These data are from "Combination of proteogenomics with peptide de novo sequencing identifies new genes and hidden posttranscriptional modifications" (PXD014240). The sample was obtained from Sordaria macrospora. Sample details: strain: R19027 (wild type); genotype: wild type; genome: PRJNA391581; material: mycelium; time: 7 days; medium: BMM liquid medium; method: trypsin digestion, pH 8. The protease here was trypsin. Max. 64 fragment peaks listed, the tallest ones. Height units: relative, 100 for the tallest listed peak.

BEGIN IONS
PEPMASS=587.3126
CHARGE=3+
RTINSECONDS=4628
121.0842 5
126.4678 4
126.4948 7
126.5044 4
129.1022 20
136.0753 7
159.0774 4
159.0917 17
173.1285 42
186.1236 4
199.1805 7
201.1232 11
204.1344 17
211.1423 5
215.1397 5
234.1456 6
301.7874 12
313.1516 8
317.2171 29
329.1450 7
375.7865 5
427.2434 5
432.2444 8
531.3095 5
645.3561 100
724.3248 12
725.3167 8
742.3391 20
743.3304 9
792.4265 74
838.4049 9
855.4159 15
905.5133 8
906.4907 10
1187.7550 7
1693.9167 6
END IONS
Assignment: SIDNPSGAIIFGGVDLGK (firm, 99%)
Mods: none; Elemental formula: C78H126N20O26; Precursor error: +0.4 ppm; Share of listed intensity explained: 76%; Backbone bonds with an ion: 9 of 17; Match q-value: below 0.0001; From protein: Peptidase A1 domain-containing protein (SMACR_03889, A0A8S8ZQ20); Location: 227-244; Neutral mass: 1758.916 Da
Peaks accounted for: y2 = 204.1344; y3 = 317.2171; y4 = 432.2444; y5 = 531.3095; y7 = 645.3561; y8 = 792.4265; y9 = 905.5133; b2 = 201.1232; b8 = 742.3391; b9 = 855.4159; y1-H2O = 129.1022; y2-H2O = 186.1236; b8-H2O = 724.3248; b8-NH3 = 725.3167; b9-NH3 = 838.4049; a2 = 173.1285; internal-PSGA = 313.1516; internal-GGVD = 329.1450